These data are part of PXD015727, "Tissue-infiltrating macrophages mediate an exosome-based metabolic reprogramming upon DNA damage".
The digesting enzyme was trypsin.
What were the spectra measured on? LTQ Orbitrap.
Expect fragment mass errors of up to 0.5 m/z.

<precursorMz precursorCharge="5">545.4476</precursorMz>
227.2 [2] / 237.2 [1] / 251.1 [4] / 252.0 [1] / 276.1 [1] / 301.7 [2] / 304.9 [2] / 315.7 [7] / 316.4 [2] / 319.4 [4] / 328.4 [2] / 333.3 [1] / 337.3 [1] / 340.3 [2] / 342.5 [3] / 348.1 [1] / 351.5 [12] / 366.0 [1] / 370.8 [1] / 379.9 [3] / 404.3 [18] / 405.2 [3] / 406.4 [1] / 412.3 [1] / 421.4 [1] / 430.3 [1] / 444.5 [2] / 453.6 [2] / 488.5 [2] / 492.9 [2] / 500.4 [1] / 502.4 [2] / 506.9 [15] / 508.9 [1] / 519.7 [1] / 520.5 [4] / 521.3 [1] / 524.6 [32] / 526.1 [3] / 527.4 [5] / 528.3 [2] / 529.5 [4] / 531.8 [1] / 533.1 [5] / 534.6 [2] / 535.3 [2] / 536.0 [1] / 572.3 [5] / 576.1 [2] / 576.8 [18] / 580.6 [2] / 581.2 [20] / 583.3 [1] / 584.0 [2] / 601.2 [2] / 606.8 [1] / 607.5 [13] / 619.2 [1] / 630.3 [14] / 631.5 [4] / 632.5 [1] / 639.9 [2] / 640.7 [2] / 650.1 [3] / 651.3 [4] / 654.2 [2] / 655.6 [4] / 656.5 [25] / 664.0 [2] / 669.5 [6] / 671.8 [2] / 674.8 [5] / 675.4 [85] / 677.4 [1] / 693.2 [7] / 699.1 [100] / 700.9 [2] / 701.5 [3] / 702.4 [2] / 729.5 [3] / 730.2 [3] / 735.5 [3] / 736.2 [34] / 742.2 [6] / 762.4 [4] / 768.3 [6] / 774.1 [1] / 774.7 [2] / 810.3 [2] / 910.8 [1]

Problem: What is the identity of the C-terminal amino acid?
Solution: Serine, written S.

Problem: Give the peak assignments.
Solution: 351.5 (b7(2+)), 404.3 (b4), 405.2 (b4 M+1), 601.2 (y6), 630.3 (b6), 631.5 (b6 M+1), 675.4 (y18(3+)), 699.1 (y19(3+))

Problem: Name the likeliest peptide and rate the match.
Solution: KM[+15.9949]GAPEAGM[+15.9949]AEYLFDKHTLGHGDES
Certainty: 95%
Other contenders: none found

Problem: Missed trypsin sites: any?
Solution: 2: after K1 and K16.

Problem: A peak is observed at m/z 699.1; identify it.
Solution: The signal at m/z 699.1 is annotated y19(3+): the last 19 residues (AGMAEYLFDKHTLGHGDES), charge 3+.

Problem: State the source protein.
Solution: Ferritin heavy chain (Fth1, P09528), residues 158 to 182.

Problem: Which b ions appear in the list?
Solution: b4, b6 and b7.